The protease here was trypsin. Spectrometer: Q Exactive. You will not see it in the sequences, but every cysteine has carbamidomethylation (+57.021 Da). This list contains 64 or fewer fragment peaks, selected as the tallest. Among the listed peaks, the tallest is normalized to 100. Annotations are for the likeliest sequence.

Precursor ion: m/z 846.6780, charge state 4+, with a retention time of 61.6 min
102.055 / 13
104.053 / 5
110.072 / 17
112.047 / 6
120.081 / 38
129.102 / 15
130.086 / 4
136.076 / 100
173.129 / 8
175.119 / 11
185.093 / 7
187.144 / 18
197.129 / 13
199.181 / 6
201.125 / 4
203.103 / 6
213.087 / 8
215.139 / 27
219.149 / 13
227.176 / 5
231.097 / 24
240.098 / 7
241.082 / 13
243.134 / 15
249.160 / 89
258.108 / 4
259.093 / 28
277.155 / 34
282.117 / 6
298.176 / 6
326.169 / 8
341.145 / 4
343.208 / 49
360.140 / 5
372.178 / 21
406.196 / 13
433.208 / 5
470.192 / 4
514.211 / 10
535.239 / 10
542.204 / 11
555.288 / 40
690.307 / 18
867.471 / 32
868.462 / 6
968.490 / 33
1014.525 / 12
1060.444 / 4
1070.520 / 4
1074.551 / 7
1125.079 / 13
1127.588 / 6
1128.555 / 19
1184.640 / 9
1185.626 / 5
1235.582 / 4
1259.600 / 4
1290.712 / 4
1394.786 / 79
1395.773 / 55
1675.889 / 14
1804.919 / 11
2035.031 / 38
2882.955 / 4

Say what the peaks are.
y1 +R	175.119
y3 +AP	343.208
y5 +PD	555.288
y8 +PSK	867.471
y9 +F	1014.525
y11 +GL	1184.640
y13 +PL	1394.786
y16 +SGH	1675.889
y17 +E	1804.919
y18^2 +M	968.490
y19 +V	2035.031
y20^2 +L	1074.551
y21^2 +T	1125.079
b2 +YL	277.155
b3 +E	406.196
b4 +E	535.239
b29^3	1070.520
a2	249.160
PS internal	185.093
LT-CO internal	187.144
LT-H2O internal	197.129
TE-CO internal	203.103
PD internal	213.087
LT internal	215.139
TE internal	231.097
EQ-H2O internal	240.098
EE-H2O internal	241.082
LE internal	243.134
EQ internal	258.108
EE internal	259.093
SGH internal	282.117
TEE internal	360.140
LEE internal	372.178
E immonium	102.055
M immonium	104.053
H immonium	110.072
F immonium	120.081
Y immonium	136.076

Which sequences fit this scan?
YLEELTEEQTLVMESGHPLGLFPSKPDAPR
Posterior probability: 99%

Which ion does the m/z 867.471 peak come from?
The annotation at m/z 867.471 is y8, which stands for the last 8 residues (PSKPDAPR), charge 1+.